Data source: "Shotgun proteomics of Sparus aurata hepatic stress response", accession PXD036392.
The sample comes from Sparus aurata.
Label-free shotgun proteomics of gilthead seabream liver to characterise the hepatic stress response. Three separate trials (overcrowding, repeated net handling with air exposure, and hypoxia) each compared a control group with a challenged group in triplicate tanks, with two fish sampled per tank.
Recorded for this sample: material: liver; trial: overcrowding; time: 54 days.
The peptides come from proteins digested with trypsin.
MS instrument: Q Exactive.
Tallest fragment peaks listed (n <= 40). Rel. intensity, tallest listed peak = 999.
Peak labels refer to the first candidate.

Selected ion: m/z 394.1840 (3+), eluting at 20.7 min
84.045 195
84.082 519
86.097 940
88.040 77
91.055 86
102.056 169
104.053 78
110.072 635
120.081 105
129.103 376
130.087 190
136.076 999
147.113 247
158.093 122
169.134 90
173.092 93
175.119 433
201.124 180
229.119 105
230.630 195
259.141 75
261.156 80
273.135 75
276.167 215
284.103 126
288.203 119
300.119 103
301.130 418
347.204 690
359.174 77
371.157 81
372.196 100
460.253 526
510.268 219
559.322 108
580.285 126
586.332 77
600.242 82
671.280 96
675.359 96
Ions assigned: y1 (175.119), y2 (276.167), y3 (347.204), y4 (510.268), b2 (301.130), b5 (600.242), b6 (671.280), y1-NH3 (158.093), y2-NH3 (259.141), a2 (273.135), int(AT) (173.092), int(PSD) (300.119), int(PSDA) (371.157), immonium D (88.040), immonium H (110.072), immonium Y (136.076)
Proposed peptide: YHPSDAYATR
Match probability: 99%
Not ruled out: none
Theoretical neutral mass: 1179.5309 Da; Error: -0.6 ppm; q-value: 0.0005; From protein: Anion exchange protein (SLC4A1, A0A671YUZ1); Protein positions: 824-833; Measured neutral mass: 1179.530 Da; Stretches of unproven order: Y1-H2, P3-D5